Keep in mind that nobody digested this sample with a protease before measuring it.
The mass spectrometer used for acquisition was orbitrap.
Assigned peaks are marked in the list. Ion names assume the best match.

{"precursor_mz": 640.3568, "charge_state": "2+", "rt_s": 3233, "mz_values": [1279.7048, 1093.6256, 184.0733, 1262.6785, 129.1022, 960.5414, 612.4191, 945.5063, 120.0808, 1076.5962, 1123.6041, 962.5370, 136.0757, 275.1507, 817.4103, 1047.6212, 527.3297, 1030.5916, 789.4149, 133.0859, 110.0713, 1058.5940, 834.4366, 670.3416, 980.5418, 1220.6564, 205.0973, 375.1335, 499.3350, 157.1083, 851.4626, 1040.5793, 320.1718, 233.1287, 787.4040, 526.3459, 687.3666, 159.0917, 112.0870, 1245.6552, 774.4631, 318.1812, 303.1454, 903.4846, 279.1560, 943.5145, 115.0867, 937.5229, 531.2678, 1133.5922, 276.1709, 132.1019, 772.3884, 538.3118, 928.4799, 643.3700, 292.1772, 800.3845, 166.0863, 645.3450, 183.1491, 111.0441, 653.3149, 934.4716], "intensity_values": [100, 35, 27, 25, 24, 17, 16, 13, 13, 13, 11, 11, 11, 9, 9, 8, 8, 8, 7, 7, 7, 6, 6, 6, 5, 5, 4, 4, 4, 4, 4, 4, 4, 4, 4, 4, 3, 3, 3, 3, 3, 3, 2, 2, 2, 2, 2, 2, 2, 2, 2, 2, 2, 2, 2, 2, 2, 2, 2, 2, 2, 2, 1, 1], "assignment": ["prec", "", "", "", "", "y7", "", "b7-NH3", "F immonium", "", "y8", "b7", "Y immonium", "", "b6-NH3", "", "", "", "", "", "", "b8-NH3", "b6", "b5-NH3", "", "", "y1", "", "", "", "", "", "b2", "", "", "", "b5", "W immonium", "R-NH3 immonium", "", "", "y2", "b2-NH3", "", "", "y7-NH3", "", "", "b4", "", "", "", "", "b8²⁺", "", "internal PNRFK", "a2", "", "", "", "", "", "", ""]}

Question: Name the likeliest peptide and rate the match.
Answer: RYPNRFKLW (confident)